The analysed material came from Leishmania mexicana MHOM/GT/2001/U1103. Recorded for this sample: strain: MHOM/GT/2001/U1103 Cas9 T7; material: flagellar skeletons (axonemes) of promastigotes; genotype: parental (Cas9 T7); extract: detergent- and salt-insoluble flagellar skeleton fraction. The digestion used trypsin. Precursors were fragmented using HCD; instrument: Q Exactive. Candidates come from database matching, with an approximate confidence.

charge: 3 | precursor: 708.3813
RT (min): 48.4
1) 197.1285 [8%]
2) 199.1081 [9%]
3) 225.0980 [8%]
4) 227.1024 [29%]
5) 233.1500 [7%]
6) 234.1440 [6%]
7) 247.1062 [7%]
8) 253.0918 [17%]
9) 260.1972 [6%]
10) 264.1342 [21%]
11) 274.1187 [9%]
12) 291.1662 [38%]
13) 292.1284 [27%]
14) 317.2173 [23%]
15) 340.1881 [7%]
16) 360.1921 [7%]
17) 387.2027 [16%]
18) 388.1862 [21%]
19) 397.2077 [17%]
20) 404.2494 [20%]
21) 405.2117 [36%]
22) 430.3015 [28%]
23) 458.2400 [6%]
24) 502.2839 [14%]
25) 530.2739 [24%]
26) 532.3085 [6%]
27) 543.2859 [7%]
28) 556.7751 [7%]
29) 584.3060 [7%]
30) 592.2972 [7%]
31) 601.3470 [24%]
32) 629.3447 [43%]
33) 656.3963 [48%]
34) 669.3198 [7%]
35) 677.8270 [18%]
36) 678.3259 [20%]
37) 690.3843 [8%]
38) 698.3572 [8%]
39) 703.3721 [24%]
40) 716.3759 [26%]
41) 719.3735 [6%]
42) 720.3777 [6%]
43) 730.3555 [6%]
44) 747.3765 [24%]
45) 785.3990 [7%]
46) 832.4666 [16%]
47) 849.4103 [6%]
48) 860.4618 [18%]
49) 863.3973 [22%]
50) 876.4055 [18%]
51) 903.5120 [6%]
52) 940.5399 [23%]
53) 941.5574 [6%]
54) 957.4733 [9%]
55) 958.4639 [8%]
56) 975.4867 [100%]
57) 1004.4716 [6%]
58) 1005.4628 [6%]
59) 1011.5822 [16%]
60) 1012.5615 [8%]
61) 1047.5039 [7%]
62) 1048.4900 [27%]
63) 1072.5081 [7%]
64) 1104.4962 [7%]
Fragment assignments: y(2) = 260.1972, y(3) = 317.2173, y(4) = 430.3015, y(6) = 656.3963, y(10) = 940.5399, y(11) = 1011.5822, b(6) = 747.3765, b(7) = 860.4618, b(8) = 975.4867, b(9)^2 = 556.7751, b(10)^2 = 592.2972, b(13)^2 = 677.8270, b(6)-NH3 = 730.3555, b(8)-H2O = 957.4733, b(8)-NH3 = 958.4639, b(13)-NH3^2 = 669.3198, a(7) = 832.4666, int(IPE) = 340.1881, int(GIPE) = 397.2077, b(13)^2+i = 678.3259
Sequences that fit:
#1 QLRDAYIDHAGGGIPEIGIK (firm, 99%)
Monoisotopic mass: 2122.1171 Da
Error: +2.3 ppm
Intensity explained: 39%
Cleavages seen: 10 of 19
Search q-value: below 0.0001
Source protein: Calcium-binding protein (LMXM_29_1240, E9B0Q3)
Stretches of unproven order: Q1-Y6, P15-E16, I19-K20